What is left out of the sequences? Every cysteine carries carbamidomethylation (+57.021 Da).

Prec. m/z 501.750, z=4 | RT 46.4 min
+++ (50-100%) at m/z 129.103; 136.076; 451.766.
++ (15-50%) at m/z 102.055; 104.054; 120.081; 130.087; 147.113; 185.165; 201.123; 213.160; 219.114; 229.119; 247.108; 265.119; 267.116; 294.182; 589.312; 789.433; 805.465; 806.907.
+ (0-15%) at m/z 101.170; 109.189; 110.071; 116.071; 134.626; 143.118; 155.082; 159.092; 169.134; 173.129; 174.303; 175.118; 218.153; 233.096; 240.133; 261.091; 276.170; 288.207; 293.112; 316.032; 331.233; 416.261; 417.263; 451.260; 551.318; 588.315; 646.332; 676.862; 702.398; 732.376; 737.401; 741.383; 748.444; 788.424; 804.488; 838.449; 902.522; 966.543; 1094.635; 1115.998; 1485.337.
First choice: VEYMEEEKKTWGTVFK - almost certain, 99%
Molecular formula: C92H138N20O28S; Monoisotopic mass: 2002.9710 Da; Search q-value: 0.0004; Species: Homo sapiens
Peaks accounted for: imm. E at 102.055, imm. M at 104.054, imm. F at 120.081, y1-H2O at 129.103, y1-NH3 at 130.087, imm. Y at 136.076, y1 at 147.113, imm. W at 159.092, a2 at 201.123, b2 at 229.119, y2-H2O at 276.170, y2 at 294.182, y5 at 551.318, y11^2+ at 676.862, y12-H2O^2+ at 732.376, y6 at 737.401, y12^2+ at 741.383, y13^2+ at 806.907, y7 at 838.449, y8 at 966.543, y9 at 1094.635

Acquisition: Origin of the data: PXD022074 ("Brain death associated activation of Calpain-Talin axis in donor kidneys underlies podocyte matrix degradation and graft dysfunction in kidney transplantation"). This one is from Homo sapiens. Conditions of this sample: run type: fraction series; material: kidney cortex biopsy, pooled; fraction: gel slice 13. The sample was digested using trypsin. Instrument: Q Exactive HF.